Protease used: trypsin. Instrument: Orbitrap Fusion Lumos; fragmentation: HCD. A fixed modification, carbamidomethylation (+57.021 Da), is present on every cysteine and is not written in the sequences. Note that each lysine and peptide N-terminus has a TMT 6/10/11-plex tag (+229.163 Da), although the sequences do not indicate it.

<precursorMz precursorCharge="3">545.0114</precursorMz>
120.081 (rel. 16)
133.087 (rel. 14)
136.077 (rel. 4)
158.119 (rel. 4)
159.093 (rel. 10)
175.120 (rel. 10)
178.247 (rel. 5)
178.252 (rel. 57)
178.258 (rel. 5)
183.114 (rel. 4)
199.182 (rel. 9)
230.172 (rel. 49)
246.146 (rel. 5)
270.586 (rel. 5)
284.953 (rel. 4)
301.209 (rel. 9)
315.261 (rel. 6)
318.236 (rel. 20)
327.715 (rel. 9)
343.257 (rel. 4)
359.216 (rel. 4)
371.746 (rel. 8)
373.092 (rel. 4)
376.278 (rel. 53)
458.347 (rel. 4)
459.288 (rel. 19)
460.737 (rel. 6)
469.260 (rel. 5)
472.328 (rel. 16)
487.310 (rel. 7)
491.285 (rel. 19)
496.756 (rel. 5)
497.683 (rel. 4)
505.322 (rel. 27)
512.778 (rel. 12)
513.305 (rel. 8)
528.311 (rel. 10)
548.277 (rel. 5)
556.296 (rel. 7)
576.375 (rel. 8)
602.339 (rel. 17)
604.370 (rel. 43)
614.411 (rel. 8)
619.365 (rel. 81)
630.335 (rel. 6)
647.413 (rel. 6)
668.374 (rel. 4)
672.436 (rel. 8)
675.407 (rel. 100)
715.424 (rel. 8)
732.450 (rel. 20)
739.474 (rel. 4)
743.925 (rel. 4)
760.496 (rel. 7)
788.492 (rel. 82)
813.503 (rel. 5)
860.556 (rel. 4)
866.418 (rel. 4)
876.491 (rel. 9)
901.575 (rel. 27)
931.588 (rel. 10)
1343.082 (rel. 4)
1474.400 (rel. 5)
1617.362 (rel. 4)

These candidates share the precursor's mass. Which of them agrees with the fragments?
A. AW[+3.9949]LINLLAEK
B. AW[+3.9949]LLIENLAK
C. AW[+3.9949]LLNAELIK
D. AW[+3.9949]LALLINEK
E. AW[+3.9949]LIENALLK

D, which is AW[+3.9949]LALLINEK.

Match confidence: highly likely
Marked peaks: 675.41 b4 | 788.49 b5 | 619.37 y3 | 376.28 y1 | 230.17 tag ion | 604.37 b3 | 505.32 y2 | 901.58 b6 | 732.45 y4 | 491.29 b2 | 602.34 y3-NH3 | 159.09 immonium W | 301.21 b1 | 576.38 a3 | 715.42 y4-NH3 | 487.31 y2-H2O | 760.50 a5 | 647.41 a4